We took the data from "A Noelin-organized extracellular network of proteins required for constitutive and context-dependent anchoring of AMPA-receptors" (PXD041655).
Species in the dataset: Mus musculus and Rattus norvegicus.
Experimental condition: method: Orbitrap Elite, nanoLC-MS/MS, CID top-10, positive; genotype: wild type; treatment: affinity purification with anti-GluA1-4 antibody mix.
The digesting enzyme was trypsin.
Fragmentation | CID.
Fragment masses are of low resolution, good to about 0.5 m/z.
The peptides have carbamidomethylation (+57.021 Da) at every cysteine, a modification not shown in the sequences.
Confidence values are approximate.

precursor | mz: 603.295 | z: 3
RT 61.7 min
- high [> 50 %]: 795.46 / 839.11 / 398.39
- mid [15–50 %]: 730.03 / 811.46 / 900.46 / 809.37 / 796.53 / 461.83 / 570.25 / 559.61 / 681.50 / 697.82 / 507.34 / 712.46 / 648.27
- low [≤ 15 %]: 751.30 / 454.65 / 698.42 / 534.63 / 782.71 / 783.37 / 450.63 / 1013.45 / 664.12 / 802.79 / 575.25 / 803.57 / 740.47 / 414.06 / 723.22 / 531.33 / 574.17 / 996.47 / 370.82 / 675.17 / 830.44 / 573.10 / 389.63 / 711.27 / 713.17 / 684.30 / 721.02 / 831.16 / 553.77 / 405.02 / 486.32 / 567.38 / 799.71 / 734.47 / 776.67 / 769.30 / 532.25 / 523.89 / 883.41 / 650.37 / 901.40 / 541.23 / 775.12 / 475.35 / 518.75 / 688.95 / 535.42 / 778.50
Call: DAYYNLCLPQRPNAL
Certainty: almost certain
Monoisotopic mass: 1806.8723 Da; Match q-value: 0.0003; Precursor neutral mass: 1806.863 Da
Fragment assignments:
m/z 795.46: y7
m/z 839.11: b14^2+
m/z 398.39: y7^2+
m/z 730.03: y12^2+
m/z 811.46: y13^2+
m/z 900.46: b7
m/z 796.53: y7 isotope
m/z 570.25: y5
m/z 697.82: b11^2+
m/z 507.34: b8^2+
m/z 648.27: y11^2+
m/z 698.42: y6
m/z 450.63: b7^2+
m/z 1013.45: b8
m/z 883.41: b7-NH3
m/z 901.40: b7 isotope
m/z 688.95: b11-H2O^2+
m/z 778.50: y7-NH3